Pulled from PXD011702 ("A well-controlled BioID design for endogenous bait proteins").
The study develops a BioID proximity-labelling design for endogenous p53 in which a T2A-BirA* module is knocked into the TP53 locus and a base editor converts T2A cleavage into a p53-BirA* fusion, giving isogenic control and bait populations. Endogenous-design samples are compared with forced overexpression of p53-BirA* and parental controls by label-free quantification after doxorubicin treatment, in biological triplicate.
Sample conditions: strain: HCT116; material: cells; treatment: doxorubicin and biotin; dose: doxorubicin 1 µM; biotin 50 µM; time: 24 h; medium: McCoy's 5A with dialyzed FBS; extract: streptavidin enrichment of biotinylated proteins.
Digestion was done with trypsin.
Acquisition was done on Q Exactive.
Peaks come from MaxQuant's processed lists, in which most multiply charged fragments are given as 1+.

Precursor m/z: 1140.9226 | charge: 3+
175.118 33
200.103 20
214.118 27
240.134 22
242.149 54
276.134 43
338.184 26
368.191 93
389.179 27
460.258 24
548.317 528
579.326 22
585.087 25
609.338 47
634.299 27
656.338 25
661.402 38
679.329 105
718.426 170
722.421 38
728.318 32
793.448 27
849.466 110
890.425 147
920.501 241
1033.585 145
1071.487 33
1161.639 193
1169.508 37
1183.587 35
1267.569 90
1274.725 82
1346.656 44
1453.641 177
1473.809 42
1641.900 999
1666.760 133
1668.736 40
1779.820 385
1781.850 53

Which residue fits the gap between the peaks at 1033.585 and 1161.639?
The two peaks differ by 128.054; this matches glutamine (Q), residue mass 128.059.

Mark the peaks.
mz,ion
175.118,y1
200.103,AQ internal
214.118,VN internal
240.134,PAA internal
242.149,b2
338.184,y2
368.191,PAAQ internal
548.317,y4
609.338,PAAQLQ internal
634.299,b11^2
661.402,y5
718.426,y6
849.466,y7
890.425,b16^2
920.501,y8
1033.585,y9
1161.639,y10
1267.569,b11
1274.725,y11
1453.641,b13
1473.809,y13
1641.900,y15
1666.760,b15
1779.820,b16

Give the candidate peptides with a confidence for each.
LQVEHPCTEMVADVNLPAAQLQIAMGIPLYR 99%